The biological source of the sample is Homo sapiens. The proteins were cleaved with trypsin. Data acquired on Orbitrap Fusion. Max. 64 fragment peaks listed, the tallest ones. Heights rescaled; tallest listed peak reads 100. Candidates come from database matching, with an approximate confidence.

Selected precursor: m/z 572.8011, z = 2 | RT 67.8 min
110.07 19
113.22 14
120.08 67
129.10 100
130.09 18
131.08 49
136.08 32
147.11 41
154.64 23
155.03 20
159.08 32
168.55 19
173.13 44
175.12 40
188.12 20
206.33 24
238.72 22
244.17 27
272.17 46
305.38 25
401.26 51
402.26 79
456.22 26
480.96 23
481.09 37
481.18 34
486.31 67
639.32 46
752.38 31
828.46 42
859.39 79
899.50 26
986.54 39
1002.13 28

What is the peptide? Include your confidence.
1. SASADNLTLPR, near certain, 99%

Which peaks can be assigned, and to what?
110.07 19 none
113.22 14 none
120.08 67 none
129.10 100 none
130.09 18 none
131.08 49 a2
136.08 32 none
147.11 41 none
154.64 23 none
155.03 20 none
159.08 32 b2
168.55 19 none
173.13 44 none
175.12 40 y1
188.12 20 none
206.33 24 none
238.72 22 none
244.17 27 none
272.17 46 y2
305.38 25 none
401.26 51 none
402.26 79 none
456.22 26 none
480.96 23 none
481.09 37 none
481.18 34 none
486.31 67 y4
639.32 46 none
752.38 31 none
828.46 42 y7
859.39 79 none
899.50 26 y8
986.54 39 y9
1002.13 28 none